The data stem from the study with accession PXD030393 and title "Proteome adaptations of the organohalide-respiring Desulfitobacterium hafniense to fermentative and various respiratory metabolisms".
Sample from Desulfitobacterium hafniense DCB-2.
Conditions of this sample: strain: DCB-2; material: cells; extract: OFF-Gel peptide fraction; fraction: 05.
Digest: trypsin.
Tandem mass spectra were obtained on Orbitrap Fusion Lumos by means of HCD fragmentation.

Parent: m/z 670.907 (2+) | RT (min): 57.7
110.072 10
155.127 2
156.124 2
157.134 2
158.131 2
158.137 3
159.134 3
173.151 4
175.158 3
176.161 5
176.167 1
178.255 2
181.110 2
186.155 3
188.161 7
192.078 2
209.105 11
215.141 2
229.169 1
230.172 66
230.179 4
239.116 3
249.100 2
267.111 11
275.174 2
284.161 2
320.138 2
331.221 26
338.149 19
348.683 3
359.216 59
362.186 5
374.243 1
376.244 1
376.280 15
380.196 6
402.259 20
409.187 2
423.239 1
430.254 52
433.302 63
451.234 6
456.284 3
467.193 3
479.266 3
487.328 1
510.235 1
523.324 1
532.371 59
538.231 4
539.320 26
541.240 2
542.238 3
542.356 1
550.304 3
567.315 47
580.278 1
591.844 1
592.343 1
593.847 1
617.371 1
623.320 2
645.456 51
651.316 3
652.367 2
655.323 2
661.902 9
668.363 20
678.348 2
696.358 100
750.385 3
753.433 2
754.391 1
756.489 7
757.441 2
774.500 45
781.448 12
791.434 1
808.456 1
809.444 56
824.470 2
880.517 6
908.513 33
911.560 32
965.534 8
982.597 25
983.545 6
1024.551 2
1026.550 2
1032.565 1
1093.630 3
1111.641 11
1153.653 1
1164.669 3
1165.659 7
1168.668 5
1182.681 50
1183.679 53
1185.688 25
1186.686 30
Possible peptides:
* (tmt)-EAHEIVGK(tmt), almost certain, 99%
Modifications: a TMT 6/10/11-plex tag on the N-terminus and a TMT 6/10/11-plex tag on K8
Chemical formula: C54[13C]8H103N13[15N]2O17
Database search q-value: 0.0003
Source protein: Argininosuccinate lyase (argH, B8FWX3)
Observed mass: 1339.799 Da
Peak identities: immonium H at 110.072; internal AH-CO at 181.110; internal AH at 209.105; tag ion at 230.172; internal HE-CO at 239.116; internal HE-H2O at 249.100; internal HE at 267.111; internal AHE-H2O at 320.138; a1 at 331.221; internal AHE at 338.149; b4 2+ at 348.683; b1 at 359.216; internal HEI-H2O at 362.186; y1 at 376.280; internal HEI at 380.196; a2 at 402.259; b2 at 430.254; y2 at 433.302; internal AHEI at 451.234; y6 2+ at 456.284; internal HEIV at 479.266; y3 at 532.371; a3 at 539.320; b3 at 567.315; y4 at 645.456; precursor-H2O 2+ at 661.902; a4 at 668.363; b4-H2O at 678.348; b4 at 696.358; y5-H2O at 756.489; y5 at 774.500; a5 at 781.448; b5-H2O at 791.434; b5 at 809.444; a6 at 880.517; b6 at 908.513; y6 at 911.560; b7 at 965.534; y7 at 982.597